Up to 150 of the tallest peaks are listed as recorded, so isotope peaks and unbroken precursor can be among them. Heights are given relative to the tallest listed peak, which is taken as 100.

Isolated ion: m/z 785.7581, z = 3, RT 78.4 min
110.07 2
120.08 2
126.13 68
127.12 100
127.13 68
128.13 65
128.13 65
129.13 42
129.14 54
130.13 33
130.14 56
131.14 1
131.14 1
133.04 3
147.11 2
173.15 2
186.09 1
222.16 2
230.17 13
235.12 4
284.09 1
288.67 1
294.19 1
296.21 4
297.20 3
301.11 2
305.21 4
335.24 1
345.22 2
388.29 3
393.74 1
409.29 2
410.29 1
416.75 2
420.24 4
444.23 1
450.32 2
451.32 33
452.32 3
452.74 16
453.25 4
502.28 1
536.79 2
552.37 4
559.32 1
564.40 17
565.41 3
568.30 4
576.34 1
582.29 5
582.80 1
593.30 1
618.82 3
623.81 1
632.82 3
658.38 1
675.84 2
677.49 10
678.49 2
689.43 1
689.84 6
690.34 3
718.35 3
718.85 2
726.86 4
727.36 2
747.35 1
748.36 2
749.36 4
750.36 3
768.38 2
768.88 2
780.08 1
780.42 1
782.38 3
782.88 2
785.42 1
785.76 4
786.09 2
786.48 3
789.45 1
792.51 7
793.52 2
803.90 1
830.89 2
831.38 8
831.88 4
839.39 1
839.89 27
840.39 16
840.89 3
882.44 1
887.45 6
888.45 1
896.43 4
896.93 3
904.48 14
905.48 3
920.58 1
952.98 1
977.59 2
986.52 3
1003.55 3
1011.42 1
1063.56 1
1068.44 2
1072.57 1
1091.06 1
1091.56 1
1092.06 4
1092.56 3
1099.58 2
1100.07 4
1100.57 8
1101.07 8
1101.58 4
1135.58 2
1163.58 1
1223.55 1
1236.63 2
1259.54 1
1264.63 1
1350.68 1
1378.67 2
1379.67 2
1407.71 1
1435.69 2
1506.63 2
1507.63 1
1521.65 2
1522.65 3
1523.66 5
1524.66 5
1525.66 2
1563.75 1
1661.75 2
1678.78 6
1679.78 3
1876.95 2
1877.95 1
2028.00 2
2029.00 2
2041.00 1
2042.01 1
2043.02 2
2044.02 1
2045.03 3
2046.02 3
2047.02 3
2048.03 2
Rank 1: [+304.2071]-DRVNDVC[+57.0215]TNGQDLIK[+304.2071] [near certain, 99%]
Modifications: a TMTpro tag on the N-terminus, carbamidomethylation on C7 and a TMTpro tag on K15; Molecular formula: C86[13C]14H169N25[15N]4O33S; Theoretical neutral mass: 2354.2509 Da; Precursor mass error: +0.6 ppm; Intensity explained: 82%; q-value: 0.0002; Organism: Homo sapiens; Order taken from the database: V3-N4
What each peak is:
reporter ion	127.12
reporter ion	126.13
reporter ion	127.13
reporter ion	128.13
reporter ion	128.13
reporter ion	130.14
reporter ion	129.14
reporter ion	129.13
y1	451.32
reporter ion	130.13
b12²⁺	839.89
y2	564.40
b5²⁺	452.74
b12²⁺ isotope	840.39
b5	904.48
y3	677.49
b12-NH3²⁺	831.38
y4	792.51
b12	1678.78
b9²⁺	689.84
b5-NH3	887.45
b7²⁺	582.29
b5²⁺ isotope	453.25
intact tag	305.21
b1	420.24
b13²⁺	896.43
parent³⁺	785.76
b12-NH3²⁺ isotope	831.88
b12 isotope	1679.78
b10²⁺	718.35
b5 isotope	905.48
b6	1003.55
b12²⁺ 2nd isotope	840.89
b6-NH3	986.52
b11²⁺	782.38
b9²⁺ isotope	690.34
Imm-C(cam)	133.04
b13²⁺ isotope	896.93
y2 isotope	565.41
y1 isotope	452.32
b8²⁺	632.82
parent³⁺ isotope	786.09
int. GQD	301.11
y6	977.59
b9	1378.67
a8	1236.63
b11²⁺ isotope	782.88
b12-NH3	1661.75
b12-H2O²⁺	830.89
y4 isotope	793.52
b10	1435.69
b10²⁺ isotope	718.85
a7	1135.58
y3 isotope	678.49
b9 isotope	1379.67
reporter ion	131.14
b3-NH3	658.38
parent-NH3³⁺	780.08
b14²⁺	952.98
y5	920.58
b2	576.34
b5-NH3 isotope	888.45
b5-NH3²⁺	444.23
b2²⁺	288.67
b6²⁺	502.28
b8	1264.63
parent-NH3³⁺ isotope	780.42
reporter ion	131.14
b8-H2O²⁺	623.81
b11	1563.75
b4	789.45
b2-NH3	559.32
b7²⁺ isotope	582.80
a9	1350.68
b7	1163.58
int. GQ	186.09

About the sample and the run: Material from Homo sapiens was analysed. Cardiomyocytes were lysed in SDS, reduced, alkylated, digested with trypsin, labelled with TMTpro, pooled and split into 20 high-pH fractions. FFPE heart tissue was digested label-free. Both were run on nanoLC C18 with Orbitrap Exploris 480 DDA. The protein sample was treated with trypsin for digestion. Mass spectrometer Orbitrap Exploris 480, fragmentation HCD.